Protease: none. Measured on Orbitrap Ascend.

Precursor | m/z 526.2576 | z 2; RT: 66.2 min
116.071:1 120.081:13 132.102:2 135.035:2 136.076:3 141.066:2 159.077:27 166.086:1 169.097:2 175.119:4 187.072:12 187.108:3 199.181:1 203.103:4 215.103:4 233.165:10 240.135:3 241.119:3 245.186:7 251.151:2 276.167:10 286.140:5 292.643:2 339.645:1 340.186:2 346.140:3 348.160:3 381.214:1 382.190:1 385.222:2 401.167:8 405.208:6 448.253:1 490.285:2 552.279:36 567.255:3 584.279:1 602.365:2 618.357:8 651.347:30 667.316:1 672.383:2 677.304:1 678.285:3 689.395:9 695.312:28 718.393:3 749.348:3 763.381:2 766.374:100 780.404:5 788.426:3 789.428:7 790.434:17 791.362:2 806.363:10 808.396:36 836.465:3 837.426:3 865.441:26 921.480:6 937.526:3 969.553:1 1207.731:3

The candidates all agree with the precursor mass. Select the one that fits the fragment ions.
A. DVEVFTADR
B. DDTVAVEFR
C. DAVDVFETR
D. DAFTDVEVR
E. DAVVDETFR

C, that is, DAVDVFETR.

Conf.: 0.99
Peak annotations:
* 766.374 = y6
* 552.279 = y4
* 651.347 = y5
* 159.077 = a2
* 865.441 = y7
* 120.081 = F immonium
* 187.072 = b2
* 276.167 = y2
* 401.167 = b4
* 405.208 = y3
* 286.140 = b3
* 215.103 = VD internal
* 175.119 = y1
* 749.348 = y6-NH3
* 187.108 = VD-CO internal